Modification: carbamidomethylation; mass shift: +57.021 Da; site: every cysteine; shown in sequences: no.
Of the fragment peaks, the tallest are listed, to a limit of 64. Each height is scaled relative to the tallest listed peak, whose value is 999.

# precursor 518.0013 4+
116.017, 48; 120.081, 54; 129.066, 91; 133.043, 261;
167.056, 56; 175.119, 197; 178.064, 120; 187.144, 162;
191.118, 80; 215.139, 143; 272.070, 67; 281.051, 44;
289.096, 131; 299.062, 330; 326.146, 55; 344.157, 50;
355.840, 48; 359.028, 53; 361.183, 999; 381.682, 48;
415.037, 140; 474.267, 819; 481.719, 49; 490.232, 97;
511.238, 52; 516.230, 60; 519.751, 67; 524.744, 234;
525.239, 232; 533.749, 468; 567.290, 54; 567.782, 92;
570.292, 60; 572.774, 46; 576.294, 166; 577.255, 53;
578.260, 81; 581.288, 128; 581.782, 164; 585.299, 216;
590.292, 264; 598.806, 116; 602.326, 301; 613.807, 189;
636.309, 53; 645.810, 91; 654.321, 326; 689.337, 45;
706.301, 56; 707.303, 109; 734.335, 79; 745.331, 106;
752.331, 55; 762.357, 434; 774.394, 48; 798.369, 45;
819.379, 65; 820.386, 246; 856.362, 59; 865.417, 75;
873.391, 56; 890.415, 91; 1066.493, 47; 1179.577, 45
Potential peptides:
1. NNHKEEINSLQCQLGER | 0.99
Monoisotopic mass: 2067.9756 Da | Precursor error: +0.2 ppm | Matched intensity: 66% | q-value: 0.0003 | From protein: Keratin, type I cytoskeletal 39 (KRT39, Q6A163) | Protein positions: 232-248 | Species: Homo sapiens | Precursor neutral mass: 2067.976 Da | Order not shown by the fragments: N1-E6, G15-E16
Fragment assignments: y_3 at 361.183; y_4 at 474.267; b_9^2 at 533.749; y_6 at 762.357; b_11^2 at 654.321; y_5 at 602.326; b_10^2 at 590.292; immonium C(cam) at 133.043; b_9-H2O^2 at 524.744; b_9-NH3^2 at 525.239; y_5-NH3 at 585.299; y_1 at 175.119; b_10-NH3^2 at 581.782; int QC at 289.096; b_10-H2O^2 at 581.288; y_6-NH3 at 745.331; b_8^2 at 490.232; b_11-NH3^2 at 645.810; y_7 at 890.415; b_12^2 at 734.335; b_7 at 865.417; y_7-NH3 at 873.391; b_6 at 752.331; y_3-NH3 at 344.157; b_8-NH3^2 at 481.719; y_6^2 at 381.682; b_9 at 1066.493; b_13^2 at 798.369; b_10 at 1179.577

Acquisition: Organism(s): Homo sapiens. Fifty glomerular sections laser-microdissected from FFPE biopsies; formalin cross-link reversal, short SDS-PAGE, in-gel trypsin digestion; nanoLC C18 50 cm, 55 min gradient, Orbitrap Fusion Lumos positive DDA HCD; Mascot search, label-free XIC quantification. Enzyme used for proteolysis: trypsin. Spectra were acquired on Orbitrap Fusion Lumos.